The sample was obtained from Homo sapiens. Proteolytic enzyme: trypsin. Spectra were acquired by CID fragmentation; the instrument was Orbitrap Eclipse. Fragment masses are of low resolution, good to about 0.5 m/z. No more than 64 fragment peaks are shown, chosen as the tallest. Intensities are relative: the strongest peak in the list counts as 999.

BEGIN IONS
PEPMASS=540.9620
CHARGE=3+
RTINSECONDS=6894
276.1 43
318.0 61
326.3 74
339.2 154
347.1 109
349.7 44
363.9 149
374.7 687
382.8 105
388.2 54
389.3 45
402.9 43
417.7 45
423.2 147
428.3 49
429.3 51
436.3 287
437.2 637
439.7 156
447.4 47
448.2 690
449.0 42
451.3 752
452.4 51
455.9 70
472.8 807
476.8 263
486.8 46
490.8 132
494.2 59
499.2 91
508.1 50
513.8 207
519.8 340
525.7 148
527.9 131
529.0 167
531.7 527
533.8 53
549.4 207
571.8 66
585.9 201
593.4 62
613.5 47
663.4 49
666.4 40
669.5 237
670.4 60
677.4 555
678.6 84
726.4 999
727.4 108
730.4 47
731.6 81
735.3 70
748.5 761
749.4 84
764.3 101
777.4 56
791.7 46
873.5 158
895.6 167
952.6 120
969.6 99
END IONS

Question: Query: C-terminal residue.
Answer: That is lysine (K).

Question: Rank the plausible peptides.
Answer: [+304.2071]-MLQAM[+15.9949]GW[+31.9898]K[+304.2071]
How sure: 90%
Could also be: n/a

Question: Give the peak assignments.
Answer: y1 (451.3), y2 (669.5), y3 (726.4), y3 2+ (363.9), y4 (873.5), y4 2+ (437.2), y5 2+ (472.8), y7 2+ (593.4), b1 (436.3), b2 (549.4), b3 (677.4), b4 (748.5), b4 2+ (374.7), b5 (895.6), b5 2+ (448.2), b6 (952.6), b6 2+ (476.8), b7 2+ (585.9), y1 M+1 (452.4), y2 M+1 (670.4), b3 M+1 (678.6), y3 M+1 (727.4), b4 M+1 (749.4)

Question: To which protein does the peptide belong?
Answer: RNA-binding protein 10 (RBM10, P98175), residues 865 to 872.

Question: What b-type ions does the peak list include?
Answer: b1, b2, b3, b4, b5, b6 and b7.

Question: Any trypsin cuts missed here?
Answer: Missed sites: 0.